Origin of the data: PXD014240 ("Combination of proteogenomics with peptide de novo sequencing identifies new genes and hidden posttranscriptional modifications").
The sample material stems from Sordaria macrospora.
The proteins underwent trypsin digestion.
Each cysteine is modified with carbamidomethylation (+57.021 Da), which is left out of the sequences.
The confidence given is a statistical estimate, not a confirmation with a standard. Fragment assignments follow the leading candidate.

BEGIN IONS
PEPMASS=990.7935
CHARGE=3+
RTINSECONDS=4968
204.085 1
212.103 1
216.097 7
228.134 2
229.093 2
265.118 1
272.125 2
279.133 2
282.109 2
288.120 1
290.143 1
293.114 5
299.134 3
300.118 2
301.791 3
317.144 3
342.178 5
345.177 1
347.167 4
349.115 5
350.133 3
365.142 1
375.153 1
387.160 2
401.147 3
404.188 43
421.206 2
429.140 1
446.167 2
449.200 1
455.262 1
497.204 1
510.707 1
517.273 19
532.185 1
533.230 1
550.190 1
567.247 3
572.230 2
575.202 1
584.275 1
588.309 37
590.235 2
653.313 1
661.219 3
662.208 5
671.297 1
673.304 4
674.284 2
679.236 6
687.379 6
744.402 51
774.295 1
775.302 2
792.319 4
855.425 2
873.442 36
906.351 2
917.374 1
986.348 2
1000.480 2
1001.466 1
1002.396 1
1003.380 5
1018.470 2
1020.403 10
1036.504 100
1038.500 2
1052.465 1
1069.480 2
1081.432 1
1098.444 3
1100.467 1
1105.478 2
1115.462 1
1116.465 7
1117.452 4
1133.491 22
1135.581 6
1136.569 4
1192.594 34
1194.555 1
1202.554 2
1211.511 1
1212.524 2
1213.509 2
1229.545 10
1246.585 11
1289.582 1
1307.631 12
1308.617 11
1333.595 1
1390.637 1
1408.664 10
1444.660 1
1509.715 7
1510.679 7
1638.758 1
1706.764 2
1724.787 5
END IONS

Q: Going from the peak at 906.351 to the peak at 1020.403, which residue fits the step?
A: The difference is 114.052, which corresponds to asparagine (N), residue mass 114.043.

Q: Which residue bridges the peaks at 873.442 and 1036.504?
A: The separation is 163.062, consistent with tyrosine (Y) at residue mass 163.063.

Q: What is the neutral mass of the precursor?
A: A neutral mass of 2969.359 Da follows from (m/z − 1.00728) × 3.

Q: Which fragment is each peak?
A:
y2 +DR	290.14
y3 +G	347.17
y4 +G	404.19
y5 +I	517.27
y6 +A	588.31
y7 +V	687.38
y8 +G	744.40
y9 +E	873.44
y10 +Y	1036.50
y11 +V	1135.58
y12 +G	1192.59
y13 +D	1307.63
y14 +T	1408.66
y15 +T	1509.72
y17 +SQ	1724.79
b4	349.12
b6 +SN	550.19
b7 +E	679.24
b8 +L	792.32
b9 +N	906.35
b10 +N	1020.40
b11 +I	1133.49
b12 +I	1246.59
b13 +S	1333.60
y4-NH3	387.16
y9-H2O	855.43
y14-H2O	1390.64
b6-H2O	532.19
b7-H2O	661.22
b7-NH3	662.21
b8-H2O	774.30
b8-NH3	775.30
b10-H2O	1002.40
b10-NH3	1003.38
b11-H2O	1115.46
b11-NH3	1116.47
b12-NH3	1229.55
b14-NH3	1444.66
int SQ	216.10
int LN	228.13
int NN	229.09
int YE-CO	265.12
int DGV	272.13
int YE	293.11
int SQT-H2O	299.13
int SQT	317.14
int LNN	342.18
int YEG	350.13
int TTDG	375.15
int GVYE	449.20
int LNNI	455.26

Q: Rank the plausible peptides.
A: SGGM(ox)SNELNNIISQTTDGVYEGVAIGGDR - 99%

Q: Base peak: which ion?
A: The ion at m/z 1036.504 is y10, corresponding to the last 10 residues (YEGVAIGGDR), charge 1+.

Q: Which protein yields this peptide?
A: ATP citrate synthase (acl1, A0A8S8ZNB4), residues 223 to 251.

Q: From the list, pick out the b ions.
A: b4, b6, b7, b8, b9, b10, b11, b12 and b13.

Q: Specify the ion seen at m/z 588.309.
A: It is y6 at m/z 588.309: the last 6 residues (AIGGDR), charge 1+.